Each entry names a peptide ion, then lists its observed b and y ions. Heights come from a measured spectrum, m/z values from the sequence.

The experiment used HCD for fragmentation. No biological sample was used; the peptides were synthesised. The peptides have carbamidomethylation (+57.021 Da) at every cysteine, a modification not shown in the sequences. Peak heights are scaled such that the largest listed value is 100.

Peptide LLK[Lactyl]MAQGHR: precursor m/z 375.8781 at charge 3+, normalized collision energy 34
156.593 3 y2^2
175.119 100 y1
185.103 3 y3^2
227.175 4 b2
284.651 1 y5^2
312.178 7 y2
369.199 37 y3
427.292 26 b3
450.229 3 y7^2
497.258 20 y4
558.332 2 b4
568.295 63 y5
699.336 64 y6
899.452 8 y7

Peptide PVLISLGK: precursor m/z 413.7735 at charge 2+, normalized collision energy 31
147.113 100 y1
197.128 46 b2
204.134 4 y2
310.213 5 b3
317.218 5 y3
404.250 3 y4
510.329 3 b5
517.334 16 y5
630.419 67 y6
680.434 19 b7
729.487 23 y7

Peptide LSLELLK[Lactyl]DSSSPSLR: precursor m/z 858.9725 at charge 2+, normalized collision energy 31
175.119 37 y1
201.123 8 b2
288.203 1 y2
314.207 8 b3
375.235 2 y3
443.250 100 b4
472.288 9 y4
524.767 1 y9^2
556.334 10 b5
559.320 6 y5
623.332 1 b11^2
637.851 1 y11^2
646.352 4 y6
669.418 2 b6
733.384 9 y7
848.411 11 y8
869.534 1 b7
984.561 1 b8
1048.527 16 y9
1071.593 1 b9
1158.625 1 b10
1161.611 10 y10
1274.695 4 y11
1403.738 1 y12

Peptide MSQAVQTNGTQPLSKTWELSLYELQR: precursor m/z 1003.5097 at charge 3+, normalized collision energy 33
175.119 41 y1
303.178 23 y2
411.229 10 y6^2
416.262 13 y3
545.304 22 y4
708.367 35 y5
821.452 16 y6
908.484 100 y7
994.481 33 b18^2
1021.568 34 y8
1150.610 33 y9
1336.690 32 y10
1437.737 40 y11